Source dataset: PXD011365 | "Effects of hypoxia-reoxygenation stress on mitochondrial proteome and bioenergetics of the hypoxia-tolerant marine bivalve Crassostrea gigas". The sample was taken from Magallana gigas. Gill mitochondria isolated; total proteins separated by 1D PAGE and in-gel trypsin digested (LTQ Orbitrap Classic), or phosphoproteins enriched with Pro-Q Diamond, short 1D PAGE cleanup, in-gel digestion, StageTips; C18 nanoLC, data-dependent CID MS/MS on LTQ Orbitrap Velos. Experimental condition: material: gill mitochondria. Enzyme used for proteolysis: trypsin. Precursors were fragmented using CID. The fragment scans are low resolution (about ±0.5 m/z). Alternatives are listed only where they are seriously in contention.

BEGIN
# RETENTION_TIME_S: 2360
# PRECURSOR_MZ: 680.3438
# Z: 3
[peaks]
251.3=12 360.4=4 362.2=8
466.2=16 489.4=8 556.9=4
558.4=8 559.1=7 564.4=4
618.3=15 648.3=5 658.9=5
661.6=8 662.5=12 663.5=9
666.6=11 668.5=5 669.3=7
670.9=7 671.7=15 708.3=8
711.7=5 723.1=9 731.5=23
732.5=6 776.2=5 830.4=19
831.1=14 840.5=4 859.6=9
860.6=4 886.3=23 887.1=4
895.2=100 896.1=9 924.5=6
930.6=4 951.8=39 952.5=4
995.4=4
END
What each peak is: [(895.2, "y16(2+)"), (951.8, "y17(2+)"), (731.5, "y6"), (830.4, "y15(2+)"), (618.3, "y5"), (251.3, "b2"), (666.6, "y12(2+)"), (723.1, "y13(2+)"), (859.6, "y7"), (558.4, "y10(2+)"), (362.2, "b3-H2O"), (708.3, "b6"), (924.5, "b8"), (732.5, "y6 iso1"), (711.7, "b13(2+)"), (776.2, "b14(2+)"), (840.5, "b15(2+)"), (860.6, "y7 iso1"), (930.6, "y8"), (995.4, "b9")]
What it could be: {"HLESQLSEANAKIEEANR": "99%"}
Precursor error: +0.8 ppm
Matched intensity: 63%
Protein: Paramyosin (CGI_10025110, K1R1B3)
Location: 268-285